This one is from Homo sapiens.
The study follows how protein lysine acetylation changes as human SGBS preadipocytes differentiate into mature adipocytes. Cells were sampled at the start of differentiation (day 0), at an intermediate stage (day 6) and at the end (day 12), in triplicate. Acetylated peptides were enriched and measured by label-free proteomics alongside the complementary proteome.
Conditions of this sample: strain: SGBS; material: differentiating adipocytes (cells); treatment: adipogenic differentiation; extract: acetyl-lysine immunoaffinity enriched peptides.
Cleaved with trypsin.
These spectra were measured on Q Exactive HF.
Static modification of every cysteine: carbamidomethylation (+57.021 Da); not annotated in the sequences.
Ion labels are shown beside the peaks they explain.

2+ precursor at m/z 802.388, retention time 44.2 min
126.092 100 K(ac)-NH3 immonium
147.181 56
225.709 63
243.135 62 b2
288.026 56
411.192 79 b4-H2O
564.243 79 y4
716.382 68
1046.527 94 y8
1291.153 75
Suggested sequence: ELADEALQK(ac)CQEK
Estimated probability: 0.90
Molecular formula: C66H110N18O26S | Calculated mass: 1602.7559 Da | Share of listed intensity explained: 57% | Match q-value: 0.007 | Protein match: Acetyl-coenzyme A synthetase, cytoplasmic (ACSS2, Q9NR19) | Species: Homo sapiens | Measured neutral mass: 1602.761 Da | Order not fixed by the main ion series: E1-L2, A3-E5, A6-K9, C10-K13